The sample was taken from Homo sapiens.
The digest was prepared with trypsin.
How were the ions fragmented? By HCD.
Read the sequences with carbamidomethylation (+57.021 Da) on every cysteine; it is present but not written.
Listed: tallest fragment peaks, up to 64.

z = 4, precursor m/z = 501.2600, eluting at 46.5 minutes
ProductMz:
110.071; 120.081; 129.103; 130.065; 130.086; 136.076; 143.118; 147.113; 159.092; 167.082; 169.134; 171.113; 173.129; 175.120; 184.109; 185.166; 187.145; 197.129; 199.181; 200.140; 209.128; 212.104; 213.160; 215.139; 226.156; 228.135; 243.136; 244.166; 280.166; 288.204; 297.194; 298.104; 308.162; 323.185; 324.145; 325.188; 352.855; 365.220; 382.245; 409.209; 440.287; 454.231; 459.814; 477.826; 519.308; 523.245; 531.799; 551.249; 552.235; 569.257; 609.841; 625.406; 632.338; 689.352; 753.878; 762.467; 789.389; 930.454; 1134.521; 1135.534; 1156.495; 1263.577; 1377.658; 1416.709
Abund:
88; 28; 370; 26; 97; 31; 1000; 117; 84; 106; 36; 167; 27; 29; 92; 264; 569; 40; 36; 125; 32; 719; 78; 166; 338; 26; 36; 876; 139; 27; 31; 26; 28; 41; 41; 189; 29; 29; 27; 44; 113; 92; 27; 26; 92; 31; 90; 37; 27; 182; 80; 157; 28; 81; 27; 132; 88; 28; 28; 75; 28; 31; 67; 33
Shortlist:
1. GIPNIEDAENWHGKPVPK with an M+1 precursor - likely, 75%
2. GIPN[Deamidated]IEDAENWHGKPVPK - unlikely, 15%
Protein: Transketolase-like protein 2 (TKTL2, Q9H0I9)
Species: Homo sapiens
Fragment assignments under the best match:
ion	m/z
a2	143.118
y2	244.166
y1-H2O	129.103
y2-H2O	226.156
int IPN	325.188
int PNIED	569.257
b2	171.113
y6	625.406
y7	762.467
y1	147.113
y4	440.287
y1-NH3	130.086
int PNIE	454.231
y9++	531.799
H immonium	110.071
W immonium	159.092
y12++	689.352
int HGK	323.185
int GKPV	382.245
y13++	753.878